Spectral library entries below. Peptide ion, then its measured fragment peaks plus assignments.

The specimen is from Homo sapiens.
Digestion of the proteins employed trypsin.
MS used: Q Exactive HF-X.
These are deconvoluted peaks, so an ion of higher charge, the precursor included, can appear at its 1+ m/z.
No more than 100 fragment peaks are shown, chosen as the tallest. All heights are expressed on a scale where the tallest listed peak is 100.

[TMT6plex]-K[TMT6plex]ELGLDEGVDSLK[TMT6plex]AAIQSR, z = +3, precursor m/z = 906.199
101.0712   4 [Q immonium]
102.0552   3 [E immonium]
110.0716   12
112.0872   2 [R-NH3 immonium]
115.0870   2
120.0812   8
133.0434   2
136.0762   11
138.0555   2
141.1026   2
155.0819   2
155.1265   3
156.1237   3
157.0978   5
158.0930   2 [y1-NH3]
158.1302   2
158.1366   3
159.0922   3
159.1337   2
167.0820   1
169.0977   2
169.1342   5
173.1502   5
175.1196   14 [y1]
175.1568   2
176.1602   3
183.1499   4
185.0928   5
186.1536   2
188.1603   3
197.1292   4
199.0719   1
201.1239   1
211.1448   3
212.1038   3
213.0878   2
216.0986   1
226.1196   3
227.1035   2
229.1676   2
230.1711   51 [cleaved tag]
241.0828   1
248.1817   4
262.1516   2 [y2]
282.1472   3
313.2446   2
325.1880   3
329.2397   2
343.2554   2
358.7399   2 [b2^2]
376.2771   10
386.2608   2
390.2110   2 [y3]
395.2307   2
400.2788   2
433.2976   2
458.2830   2
475.2428   1
475.3460   2
485.3297   1
503.2962   2 [y4]
574.3329   3 [y5]
578.3161   2
587.4301   4 [b1]
601.3902   3
645.3709   4 [y6]
716.4728   4 [b2]
741.3802   3
771.4473   2
787.4432   1
813.4705   2
829.5588   3 [b3]
863.4929   2
886.5798   3 [b4]
900.5383   3
971.6675   2 [a5]
999.6645   2 [b5]
1002.6282   3 [y7]
1047.6294   3
1114.6917   20 [b6]
1202.7468   29 [y9]
1243.7340   4 [b7]
1300.7544   7 [b8]
1317.7716   4 [y10]
1399.8258   2 [b9]
1473.8633   7 [y12]
1514.8525   10 [b10]
1584.8927   1 [y13-H2O]
1602.9052   12 [y13]
2072.2263   4 [b13]
2130.1687   2 [y18]
2143.2810   1 [b14]
2208.0588   2
2214.3037   5 [b15]
2487.4351   4
2542.4475   12
2560.4692   31
2562.4731   17
2699.5779   6
2716.5920   100 [p]
How sure: secure

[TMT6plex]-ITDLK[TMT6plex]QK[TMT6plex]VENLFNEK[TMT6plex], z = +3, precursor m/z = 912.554
101.0712   4 [Q immonium]
102.0552   5 [E immonium]
110.0716   18
120.0811   20 [F immonium]
133.0435   2
136.0761   13
141.1025   2
155.0820   2
155.1265   8
156.1237   7
157.1335   2
158.1302   4
158.1366   7
159.0922   4
169.0976   2
169.1342   2
173.1291   2
173.1502   9
175.1196   11
175.1568   3
176.1602   6
183.1134   2
183.1498   3
185.0927   3
186.1536   5
188.1603   5
197.1291   2
199.1082   2
201.1239   4
212.1037   3
213.0878   4
215.1397   3
217.1342   2
226.1194   2
227.1036   3
229.1191   3
229.1675   2
230.1711   100 [cleaved tag]
244.0936   2
248.1817   8
266.1510   2
313.2448   3
315.2605   11 [a1]
330.2714   2
343.2555   13 [b1]
376.2770   28 [y1]
444.3030   2 [b2]
477.3250   3
490.3242   4
505.3198   4 [y2]
559.3310   12 [b3]
589.3943   2
590.4102   3
619.3635   6 [y3]
703.4373   5
766.4329   6 [y4]
788.4549   2
816.5231   2
879.5177   3 [y5]
993.5648   4 [y6]
1029.6761   3 [b5]
1034.6079   4
1119.6606   4
1122.5986   4 [y7]
1148.6512   3
1221.6718   3 [y8]
1267.7225   2
1371.8330   4
1374.8763   3
1396.7690   2
1424.7629   7
1486.9999   3 [a7]
1514.9944   6 [b7]
1571.8337   3
1586.0665   2 [a8]
1614.0638   3 [b8]
1700.9698   2
1706.9978   2 [y10]
1717.9933   3
1743.1064   5 [b9]
1857.1490   8 [b10]
1942.2388   2 [a11]
1970.2354   3 [b11]
2021.2150   3
2177.3347   15 [y12]
2231.3523   3 [b13]
2361.3904   2
2378.4019   2
2393.4133   4 [y14]
2421.4062   2
2426.4104   2
2506.4944   5
2561.5100   7
2563.5176   6
2578.5312   18
2580.5374   36
2691.6372   2
2718.6387   11
2735.6589   77 [p]
3084.6306   2
How sure: secure

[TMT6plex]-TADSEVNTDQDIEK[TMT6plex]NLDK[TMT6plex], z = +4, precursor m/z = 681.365
101.0713   1 [Q immonium]
102.0553   3 [E immonium]
110.0716   3
120.0812   1
136.0761   2
173.1503   2
175.1196   2
176.1602   1
199.0721   1
214.9313   1
216.0987   1
230.1711   24 [cleaved tag]
244.0938   1
248.1817   1
315.2605   3
343.2554   4
377.2806   1
463.3091   1
472.2973   2
491.3043   4 [y2]
517.2838   7 [b3]
520.3308   3
586.3049   2 [b4-H2O]
601.3424   2
604.3152   4 [b4]
604.3894   1 [y3]
633.4157   2
659.8718   1
672.8943   3
705.3643   4 [a5]
715.3493   2 [b5-H2O]
718.4324   2 [y4]
730.3845   4
733.3591   16 [b5]
751.5467   8
762.4589   2
832.4285   5 [b6]
843.4696   2
891.5026   2
947.4730   1
1020.5450   3
1075.6910   3 [y5]
1099.6550   2
1133.6281   1
1204.6625   8
1204.7344   4 [y6]
1207.6729   9
1317.8193   5 [y7]
1362.7928   100
1432.8451   3 [y8]
1543.8817   2 [y9-NH3]
1560.9070   3 [y9]
1675.9344   2 [y10]
1776.9810   3 [y11]
1874.0048   1 [y12-NH3]
1930.0916   8
How sure: secure

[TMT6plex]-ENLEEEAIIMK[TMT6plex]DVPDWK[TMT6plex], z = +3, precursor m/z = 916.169
101.0712   5
102.0553   6 [E immonium]
110.0716   20
112.0759   2
115.0870   11
120.0812   20
136.0762   12
155.1265   5
156.1238   3
158.0930   3
158.1303   4
158.1367   3
159.0923   5 [W immonium]
169.0978   4
169.1342   2
173.1503   8
175.1196   13
175.1571   4
176.1604   6
183.1500   4
185.0927   3
186.1537   5
188.1604   6
195.1137   3
197.1293   3
199.1084   3
201.0879   2
201.1242   3
212.1038   3
213.0878   5
226.1194   2
227.1034   4
228.1352   3
229.1192   2
229.1676   2
230.1712   100 [cleaved tag]
248.1817   8
259.0936   3
276.1678   9
313.2446   5
331.2193   7 [a1]
343.2553   2
345.2260   4
359.2140   11 [b1]
367.2306   3
376.2772   28 [y1]
386.2621   2
447.3149   3
459.6371   2
473.2576   9 [b2]
473.3307   12
481.8093   3
489.3610   3
542.3553   3
548.3633   2
558.3471   5 [a3]
562.3574   42 [y2]
586.3419   6 [b3]
631.8630   5
642.3685   4
688.4063   2
715.3875   8 [b4]
738.9260   2 [y8^2]
759.4016   3
774.4385   29 [y4]
787.3969   4
844.4275   8 [b5]
873.5080   9 [y5]
882.5682   4
888.4460   3
973.4724   10 [b6]
991.5246   2
1044.5100   16 [b7]
1092.7340   3
1114.7262   3
1157.5946   11 [b8]
1238.8077   3
1251.8105   3
1270.6783   6 [b9]
1319.8619   6
1345.7957   4 [y7]
1419.9358   3
1432.8350   3
1458.8398   3
1512.9769   3
1589.9193   4 [y9]
1657.9364   3
1716.8774   2
1758.9786   3 [b11]
1855.9854   2 [b12-H2O]
1874.0052   34 [b12]
1973.0747   6 [b13]
2185.1584   10 [b15]
2518.3672   2
2572.6086   3
2574.6155   3
2590.3823   16
2729.7422   14
2746.5112   51 [p]
2746.7180   8
How sure: secure

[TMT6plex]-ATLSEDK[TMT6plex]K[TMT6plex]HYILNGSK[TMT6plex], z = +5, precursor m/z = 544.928
101.0711   7
104.0529   8
110.0714   100 [H immonium]
120.0809   20
136.0760   42 [Y immonium]
141.0661   3
145.0610   5
154.0865   4
159.0767   11
167.0930   4
173.0560   8
175.1193   18
187.0717   4
195.0880   10
195.1132   4
208.0972   10
214.0826   4
222.1550   7
226.1078   39
230.1707   41 [cleaved tag]
234.0991   6
235.1628   6
236.0922   51
237.1350   4
244.0933   7
252.1096   12
277.6892   7
281.1943   5
285.1351   4
290.6970   10
291.1345   27
306.1600   7
309.1311   8
339.1380   26
366.2468   6
367.2298   4
376.2764   29 [y1]
402.2558   10 [b2]
408.7733   5
426.1926   5
443.2192   15
444.1998   8
458.2838   6
458.7851   10
463.3084   9 [y2]
472.1947   5
477.3242   6
513.8240   4
515.3411   6 [b3]
520.3303   15 [y3]
529.2163   5
542.2876   11
553.3084   5
586.2384   7
590.2407   4
617.3456   5 [y4-NH3]
618.2350   5
629.2798   7
634.3732   16 [y4]
675.2569   7
689.3563   11
691.4204   4
730.4286   5 [y5-NH3]
747.4570   7 [y5]
826.4159   5
829.3239   6
846.4421   4 [b6]
883.4363   7
940.4589   33
952.3641   8
959.5927   4 [EDK[TMT6plex]K[TMT6plex] internal]
986.6456   8
1012.6140   5
1046.6268   4
1071.6989   12
1077.5178   33
1097.7032   6
1125.6980   22
1183.6946   8
1224.5872   4
1238.7822   20
1281.6084   7
1351.8671   5
1368.6409   14
1455.6726   14
1476.9104   10
1526.7102   4
1532.9648   20 [a8]
1540.8911   4
1560.9596   85 [b8]
1633.0223   27
1654.0258   5
1670.0232   57 [a9]
1698.0183   100 [b9]
1833.0874   33 [a10]
1861.0824   31 [b10]
1946.1710   10 [a11]
1974.1678   10 [b11]
2021.1936   12
2176.3105   8
How sure: secure

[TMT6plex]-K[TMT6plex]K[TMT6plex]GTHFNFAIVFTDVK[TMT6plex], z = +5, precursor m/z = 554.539
103.0544   2
110.0715   2 [H immonium]
120.0810   41 [F immonium]
171.0768   1
176.1074   2
187.1082   3
189.0873   1 [TD-CO internal]
217.0824   3 [TD internal]
219.1496   2 [VF-CO internal]
221.1290   2 [FT-CO internal]
230.1708   8 [cleaved tag]
231.1134   2 [FT-H2O internal]
247.1447   1 [VF internal]
248.1813   1
249.1241   1 [FT internal]
262.1194   2 [FN internal]
346.1404   1
376.2766   37 [y1]
475.3453   24 [y2]
590.3726   15 [y3]
691.4204   10 [y4]
701.4048   1
820.4788   3 [y5-H2O]
838.4896   3 [y5]
1102.7579   2 [b4]
1211.8219   9 [a5]
1239.8170   23 [b5]
1345.8104   3
1358.8903   7 [a6]
1386.8856   16 [b6]
1403.9124   2
1455.9037   3
1462.8779   2
1472.9337   11 [a7]
1482.9186   2 [b7-H2O]
1491.8761   1
1500.9287   96 [b7]
1561.9104   2
1564.9174   1
1602.9806   8
1620.0031   65 [a8]
1629.9821   2 [b8-H2O]
1647.9982   82 [b8]
1674.0137   4
1691.0404   15 [a9]
1702.0114   4 [b9-NH3]
1719.0353   100 [b9]
1804.1239   6 [a10]
1832.1198   11 [b10]
How sure: secure